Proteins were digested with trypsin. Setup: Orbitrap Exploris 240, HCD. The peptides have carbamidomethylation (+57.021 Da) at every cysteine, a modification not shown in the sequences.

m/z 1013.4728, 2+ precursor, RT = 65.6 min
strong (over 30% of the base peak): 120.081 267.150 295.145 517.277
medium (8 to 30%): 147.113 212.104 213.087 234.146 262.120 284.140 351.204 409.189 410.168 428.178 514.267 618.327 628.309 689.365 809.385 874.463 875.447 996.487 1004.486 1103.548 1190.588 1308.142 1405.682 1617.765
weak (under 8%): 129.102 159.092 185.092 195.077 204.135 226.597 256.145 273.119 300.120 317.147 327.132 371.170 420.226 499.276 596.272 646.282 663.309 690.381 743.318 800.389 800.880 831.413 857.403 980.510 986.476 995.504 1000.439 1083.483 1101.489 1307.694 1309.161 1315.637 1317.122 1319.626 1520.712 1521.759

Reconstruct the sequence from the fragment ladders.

Precursor m/z 1013.4728 at 2+ works out to 2024.931 Da neutral mass.

y series, read from the C-terminus, starting from water plus a proton (19.018):
y1 147.113: +128.095 = K
y2 234.146: +87.033 = S
y3 420.226: +186.080 = W
y4 517.277: +97.051 = P
y5 618.327: +101.050 = T
y6 689.365: +71.038 = A
y7 875.447: +186.082 = W
y8 1004.486: +129.039 = E
y9 1103.548: +99.062 = V
y10 1190.588: +87.040 = S
y12 1405.682: +215.094 = possibly N + T, or Q + S (order not shown)
y13 1520.712: +115.030 = D
y14 1617.765: +97.053 = P
The last y ion falls 408.17 short of MH+, which corresponds to unidentified residues

b series, N-terminal end first, starting from the mass of a proton (1.007):
b2 295.145: +294.138 = a mass that would fit F + F
b3 409.189: +114.044 = N

From these steps alone: [gap 294.138]NPD[gap 215.094]SVEWATPWSK.

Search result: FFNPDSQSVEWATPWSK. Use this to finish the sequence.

Gap 294.138 -> FF (294.137)
Gap 215.094 -> SQ (215.091)
Calculated mass 2024.927 Da; observed 2024.931 Da.

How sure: confident, 99%
Interpreted peaks:
  120.08 immonium F
  517.28 y4
  267.15 a2
  295.15 b2
  875.45 y7
  618.33 y5
  1004.49 y8
  1190.59 y10
  1617.77 y14
  234.15 y2
  689.37 y6
  409.19 b3
  809.39 y14++
  262.12 int. FN
  284.14 int. PW
  1405.68 y12
  1103.55 y9
  147.11 y1
  213.09 int. PD
  428.18 int. PDSQ
  212.10 int. NP
  420.23 y3
  129.10 y1-H2O
  256.15 int. PW-CO
  300.12 int. PDS
  857.40 y15-H2O++
  159.09 immonium W
  1520.71 y13
  986.48 y8-H2O
  327.13 int. NPD
  185.09 int. PD-CO